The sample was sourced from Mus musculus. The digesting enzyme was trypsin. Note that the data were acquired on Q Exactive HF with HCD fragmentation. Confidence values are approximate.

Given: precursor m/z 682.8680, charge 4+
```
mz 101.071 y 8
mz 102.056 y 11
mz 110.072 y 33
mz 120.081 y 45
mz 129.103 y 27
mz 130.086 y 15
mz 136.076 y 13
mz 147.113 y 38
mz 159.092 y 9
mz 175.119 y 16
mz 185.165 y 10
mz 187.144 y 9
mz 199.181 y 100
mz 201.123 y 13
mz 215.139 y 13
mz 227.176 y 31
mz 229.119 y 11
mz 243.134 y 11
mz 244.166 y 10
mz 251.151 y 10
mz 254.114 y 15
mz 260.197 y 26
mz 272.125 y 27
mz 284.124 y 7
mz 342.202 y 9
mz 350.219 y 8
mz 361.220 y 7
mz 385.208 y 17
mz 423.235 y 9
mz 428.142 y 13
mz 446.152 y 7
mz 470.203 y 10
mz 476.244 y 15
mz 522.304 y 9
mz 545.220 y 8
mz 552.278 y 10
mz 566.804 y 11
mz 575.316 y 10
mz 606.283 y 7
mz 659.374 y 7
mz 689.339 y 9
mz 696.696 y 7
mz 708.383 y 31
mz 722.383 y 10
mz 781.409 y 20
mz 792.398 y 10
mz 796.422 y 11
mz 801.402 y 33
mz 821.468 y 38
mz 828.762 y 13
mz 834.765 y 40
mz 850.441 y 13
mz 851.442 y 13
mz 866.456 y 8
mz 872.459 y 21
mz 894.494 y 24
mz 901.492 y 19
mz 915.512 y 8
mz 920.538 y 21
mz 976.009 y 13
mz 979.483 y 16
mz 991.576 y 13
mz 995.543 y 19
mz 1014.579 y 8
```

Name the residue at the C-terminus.
Residue: lysine (K).

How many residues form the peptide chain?
The peptide has 24 residues.

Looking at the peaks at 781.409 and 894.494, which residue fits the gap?
Here the gap is 113.085, a match for leucine or isoleucine (L/I) with its residue mass of 113.084.

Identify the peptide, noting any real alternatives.
1. ILDSVLHHLVPAWDHTLGTFSEIK, 99%

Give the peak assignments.
imm. E 102.056; imm. H 110.072; imm. F 120.081; y1-18 129.103; y1-17 130.086; y1 147.113; imm. W 159.092; internal TL-28 187.144; a2 199.181; internal LD-28 201.123; internal TL 215.139; b2 227.176; internal LD 229.119; internal EI 243.134; internal LH 251.151; y2 260.197; b3 342.202; internal VLH 350.219; internal PAWD 470.203; y10^2 566.804; y18^3 696.696; y7 781.409; y14-18^2 792.398; y21^3 796.422; y14^2 801.402; y22^3 834.765; y23^3 872.459; y8 894.494; b8 915.512; y17^2 976.009; y9 995.543

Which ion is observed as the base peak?
You are looking at a2 at m/z 199.181, which corresponds to the first 2 residues (IL), charge 1+, minus CO.